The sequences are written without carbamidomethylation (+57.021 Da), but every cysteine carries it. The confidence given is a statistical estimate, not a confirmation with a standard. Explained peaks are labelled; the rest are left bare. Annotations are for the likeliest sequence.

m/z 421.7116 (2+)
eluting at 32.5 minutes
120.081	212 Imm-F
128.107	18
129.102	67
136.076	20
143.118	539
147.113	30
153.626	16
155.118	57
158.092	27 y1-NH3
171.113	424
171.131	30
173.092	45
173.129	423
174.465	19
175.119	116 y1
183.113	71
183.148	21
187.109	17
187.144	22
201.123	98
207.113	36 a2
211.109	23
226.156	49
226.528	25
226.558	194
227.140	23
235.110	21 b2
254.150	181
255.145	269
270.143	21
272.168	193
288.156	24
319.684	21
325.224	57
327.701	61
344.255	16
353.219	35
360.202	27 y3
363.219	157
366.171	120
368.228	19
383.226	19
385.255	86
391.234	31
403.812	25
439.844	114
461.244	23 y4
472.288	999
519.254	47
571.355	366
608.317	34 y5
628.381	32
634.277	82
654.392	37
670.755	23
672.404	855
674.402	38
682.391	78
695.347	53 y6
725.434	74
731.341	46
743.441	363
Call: FSFTGQR
Probability correct: 0.90
Mods: none | Elemental formula: C38H55N11O11 | Calculated mass: 841.4083 Da | Precursor error: +0.5 ppm
Probably mixed in: VATVSLPR (2+), giving 171.113 -> b2 | 385.255 -> y3 | 472.288 -> y4 | 571.355 -> y5 | 672.404 -> y6 | 743.441 -> y7

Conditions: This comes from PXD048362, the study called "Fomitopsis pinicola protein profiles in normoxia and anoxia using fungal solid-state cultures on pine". Sample organism: Fomitopsis pinicola. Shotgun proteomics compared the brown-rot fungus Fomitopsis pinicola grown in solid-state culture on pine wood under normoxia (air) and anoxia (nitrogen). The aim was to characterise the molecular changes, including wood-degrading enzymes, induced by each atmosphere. enzyme=trypsin. Recorded on Orbitrap Exploris 480.